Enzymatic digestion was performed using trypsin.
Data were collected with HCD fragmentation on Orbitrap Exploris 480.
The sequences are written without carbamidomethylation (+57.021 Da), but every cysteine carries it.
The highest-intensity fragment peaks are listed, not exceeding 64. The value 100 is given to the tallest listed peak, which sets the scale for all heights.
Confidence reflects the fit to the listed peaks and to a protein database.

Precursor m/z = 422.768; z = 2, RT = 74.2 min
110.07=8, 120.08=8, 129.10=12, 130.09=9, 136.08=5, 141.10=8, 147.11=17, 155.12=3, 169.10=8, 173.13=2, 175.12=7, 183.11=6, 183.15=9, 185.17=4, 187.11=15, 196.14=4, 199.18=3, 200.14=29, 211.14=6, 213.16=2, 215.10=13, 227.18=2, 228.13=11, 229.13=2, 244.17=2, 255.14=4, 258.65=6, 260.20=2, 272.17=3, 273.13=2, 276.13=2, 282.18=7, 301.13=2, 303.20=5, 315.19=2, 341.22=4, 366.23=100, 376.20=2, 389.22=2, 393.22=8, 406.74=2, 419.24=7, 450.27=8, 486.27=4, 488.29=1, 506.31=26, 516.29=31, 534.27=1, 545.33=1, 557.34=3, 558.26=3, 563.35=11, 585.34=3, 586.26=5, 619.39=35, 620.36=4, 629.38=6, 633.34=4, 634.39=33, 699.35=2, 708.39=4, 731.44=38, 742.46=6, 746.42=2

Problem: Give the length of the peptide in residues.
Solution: 8 amino acid residues.

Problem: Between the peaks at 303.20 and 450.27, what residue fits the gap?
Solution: The match is phenylalanine (F): gap 147.07, residue mass 147.07.

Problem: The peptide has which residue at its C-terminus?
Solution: Residue: lysine (K).

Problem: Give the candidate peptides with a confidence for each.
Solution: LPALFGVK (0.99)

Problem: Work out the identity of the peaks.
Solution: Imm-F at 120.08; y1-H2O at 129.10; y1-NH3 at 130.09; PA-CO internal at 141.10; y1 at 147.11; PA internal at 169.10; a2 at 183.15; b2 at 211.14; b3 at 282.18; y3 at 303.20; y7++ at 366.23; ALFG internal at 389.22; y4 at 450.27; PALFG internal at 486.27; y5 at 563.35; PALFGV internal at 585.34; y6 at 634.39; y7 at 731.44
Likely also present: NLILFAR (2+), giving y1 at 175.12; b2 at 228.13; b3 at 341.22; y3 at 393.22; y4 at 506.31; y5 at 619.39